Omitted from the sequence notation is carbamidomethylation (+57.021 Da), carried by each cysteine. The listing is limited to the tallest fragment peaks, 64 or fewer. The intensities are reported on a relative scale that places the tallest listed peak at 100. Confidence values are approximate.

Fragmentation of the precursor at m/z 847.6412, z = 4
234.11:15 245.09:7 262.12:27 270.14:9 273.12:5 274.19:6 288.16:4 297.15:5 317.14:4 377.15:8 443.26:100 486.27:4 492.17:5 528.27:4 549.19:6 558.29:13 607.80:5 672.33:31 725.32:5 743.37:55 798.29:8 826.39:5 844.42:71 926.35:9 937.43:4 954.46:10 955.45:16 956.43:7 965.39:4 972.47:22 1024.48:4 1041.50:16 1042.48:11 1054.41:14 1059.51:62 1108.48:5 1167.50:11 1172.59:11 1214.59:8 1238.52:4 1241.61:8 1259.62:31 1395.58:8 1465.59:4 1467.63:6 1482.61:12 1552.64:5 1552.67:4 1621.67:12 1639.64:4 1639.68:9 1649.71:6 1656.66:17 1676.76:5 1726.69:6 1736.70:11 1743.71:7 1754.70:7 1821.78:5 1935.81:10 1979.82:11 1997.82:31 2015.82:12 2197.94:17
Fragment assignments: 443.26: y4; 558.29: y5; 672.33: y6; 743.37: y7; 844.42: y8; 972.47: y9; 1059.51: y10; 1172.59: y11; 1259.62: y12; 262.12: b2; 377.15: b3; 492.17: b4; 549.19: b5; 1743.71: b17; 2015.82: b20; 1108.48: b22²⁺; 954.46: y9-H2O; 955.45: y9-NH3; 1041.50: y10-H2O; 1042.48: y10-NH3; 1241.61: y12-H2O; 245.09: b2-NH3; 1726.69: b17-NH3; 1997.82: b20-H2O; 2197.94: b22-H2O; 270.14: SIS-H2O internal; 273.12: SGQ internal; 288.16: SIS internal; 297.15: PQA internal; 317.14: SQT internal
Candidates, best first: {"NFDN[+0.9840]GPSGSTEGHQNLSGQSISLSQTANDPQAK": "secure, 98%"}
Mods: deamidation on N4 | Precursor error: +3.2 ppm | Bonds covered: 15 of 32 | From protein: Uncharacterized protein (SMACR_06207, A0A8S8ZUM5) | Precursor neutral mass: 3386.536 Da | Order not shown by the fragments: N1-F2, P6-S17, G18-S20, P30-K33

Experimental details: The material is from Sordaria macrospora. Protease: trypsin.